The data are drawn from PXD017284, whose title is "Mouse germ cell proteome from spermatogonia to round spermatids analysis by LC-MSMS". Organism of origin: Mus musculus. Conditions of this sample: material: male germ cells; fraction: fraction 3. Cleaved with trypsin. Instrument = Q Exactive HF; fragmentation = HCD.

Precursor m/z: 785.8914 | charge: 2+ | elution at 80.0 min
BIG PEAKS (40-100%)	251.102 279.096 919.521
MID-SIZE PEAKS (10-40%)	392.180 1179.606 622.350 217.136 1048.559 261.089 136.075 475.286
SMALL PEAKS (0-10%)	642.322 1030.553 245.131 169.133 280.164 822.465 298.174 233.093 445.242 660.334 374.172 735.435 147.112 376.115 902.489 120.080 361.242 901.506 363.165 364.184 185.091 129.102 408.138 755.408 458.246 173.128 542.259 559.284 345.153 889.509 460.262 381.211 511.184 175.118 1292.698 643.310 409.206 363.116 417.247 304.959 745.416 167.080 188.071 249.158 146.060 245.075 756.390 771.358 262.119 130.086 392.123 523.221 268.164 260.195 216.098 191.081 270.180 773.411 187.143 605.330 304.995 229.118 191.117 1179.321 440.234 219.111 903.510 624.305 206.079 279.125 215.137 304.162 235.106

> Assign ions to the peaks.
120.08 = imm F, 129.10 = y1-H2O+, 130.09 = y1-NH3+, 136.08 = imm Y, 147.11 = y1+, 167.08 = int. PS-H2O, 185.09 = int. PS, 187.14 = int. TL-CO, 215.14 = int. TL, 216.10 = int. NT, 217.14 = int. IM-CO, 245.13 = int. IM, 251.10 = a2+, 260.20 = y2+, 261.09 = b2-H2O+, 262.12 = int. FN, 279.10 = b2+, 280.16 = int. PSI-H2O, 298.17 = int. PSI, 345.15 = int. FNT-H2O, 361.24 = y3+, 363.17 = int. FNT, 364.18 = a3+, 374.17 = b3-H2O+, 392.18 = b3+, 445.24 = int. PSIF, 460.26 = y8++, 475.29 = y4+, 523.22 = b4+, 559.28 = int. PSIFN, 605.33 = y5-NH3+, 622.35 = y5+, 660.33 = int. PSIFNT, 735.44 = y6+, 822.47 = y7+, 901.51 = y8-H2O+, 902.49 = y8-NH3+, 919.52 = y8+, 1030.55 = y9-H2O+, 1048.56 = y9+, 1179.61 = y10+, 1292.70 = y11+

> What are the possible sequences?
DYIMEPSIFNTLK
Confidence: 99%

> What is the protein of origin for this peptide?
Negative elongation factor D (Nelfcd, Q922L6), residues 56 to 68.